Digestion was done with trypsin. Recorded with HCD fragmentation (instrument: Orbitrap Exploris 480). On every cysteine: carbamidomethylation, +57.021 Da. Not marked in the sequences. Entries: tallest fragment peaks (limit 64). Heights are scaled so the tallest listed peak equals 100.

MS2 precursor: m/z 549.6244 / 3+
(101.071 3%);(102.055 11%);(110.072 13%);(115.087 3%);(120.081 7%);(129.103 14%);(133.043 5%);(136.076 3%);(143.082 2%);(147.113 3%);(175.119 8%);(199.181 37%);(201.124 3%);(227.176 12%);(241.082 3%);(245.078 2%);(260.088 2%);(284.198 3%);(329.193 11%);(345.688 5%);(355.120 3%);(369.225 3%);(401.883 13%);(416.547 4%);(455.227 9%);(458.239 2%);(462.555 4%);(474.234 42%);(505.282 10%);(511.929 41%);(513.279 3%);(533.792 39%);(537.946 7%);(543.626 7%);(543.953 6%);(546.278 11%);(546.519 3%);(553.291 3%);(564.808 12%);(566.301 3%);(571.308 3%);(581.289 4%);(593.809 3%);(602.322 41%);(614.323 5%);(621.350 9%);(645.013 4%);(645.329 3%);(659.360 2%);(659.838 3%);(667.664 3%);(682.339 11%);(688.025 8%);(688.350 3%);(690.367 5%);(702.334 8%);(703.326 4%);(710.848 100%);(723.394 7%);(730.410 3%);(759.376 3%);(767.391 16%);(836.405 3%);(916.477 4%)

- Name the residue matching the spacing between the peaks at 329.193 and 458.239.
  It works out to 129.046, which fits glutamate (E) (residue mass 129.043).

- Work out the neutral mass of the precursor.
  It is 1645.851 Da, since (m/z − 1.00728) × 3 gives that value.

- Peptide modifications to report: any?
  None to report.

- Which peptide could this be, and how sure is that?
  LLGCHGPLANREPGR, 0.99

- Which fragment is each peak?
  y13++ at 710.85, y13+++ at 474.23, y11++ at 602.32, y14+++ at 511.93, y10++ at 533.79, a2 at 199.18, y14++ at 767.39, H immonium at 110.07, b2 at 227.18, y12++ at 682.34, E immonium at 102.06, y3 at 329.19, y9++ at 505.28, y12+++ at 455.23, y1 at 175.12, y13-NH3++ at 702.33, prec-H2O+++ at 543.63, prec-NH3+++ at 543.95, C(cam) immonium at 133.04, b5 at 581.29, y11-NH3++ at 593.81, b3 at 284.20, a5 at 553.29, b12++ at 659.84, GCH internal at 355.12, y4 at 458.24